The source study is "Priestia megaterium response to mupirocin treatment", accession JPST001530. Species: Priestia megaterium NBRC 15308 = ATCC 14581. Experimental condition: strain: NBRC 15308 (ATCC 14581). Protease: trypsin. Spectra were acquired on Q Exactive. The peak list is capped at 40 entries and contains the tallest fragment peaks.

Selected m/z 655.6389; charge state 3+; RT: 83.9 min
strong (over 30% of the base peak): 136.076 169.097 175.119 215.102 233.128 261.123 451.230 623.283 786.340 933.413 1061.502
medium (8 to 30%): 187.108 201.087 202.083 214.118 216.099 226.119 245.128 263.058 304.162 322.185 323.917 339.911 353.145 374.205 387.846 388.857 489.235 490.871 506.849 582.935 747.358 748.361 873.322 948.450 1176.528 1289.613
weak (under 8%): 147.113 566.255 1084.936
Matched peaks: y1+ +R 175.119 | y2+ +E 304.162 | y3+ +F 451.230 | y3++ 226.119 | y4+ +D 566.255 | y5+ +G 623.283 | y6+ +Y 786.340 | y7+ +F 933.413 | y8+ +K 1061.502 | y9+ +D 1176.528 | y10+ +L 1289.613 | b2+ +VD 215.102 | a2+ 187.108 | int. SN 202.083 | int. PY-CO 233.128 | int. PY 261.123 | int. PYL 374.205 | int. PYLD 489.235 | Imm-Y 136.076
Sequences that fit:
#1 VDSNPYLDKFYGDFER (confident)
Modifications: none; Elemental formula: C90H125N21O29; Calculated monoisotopic mass: 1963.8952 Da; Share of listed intensity explained: 70%; Bond coverage: 11 of 15; Taxon: Priestia megaterium; Measured neutral mass: 1963.895 Da; Residues whose order the peaks leave open: V1-D2, S3-Y6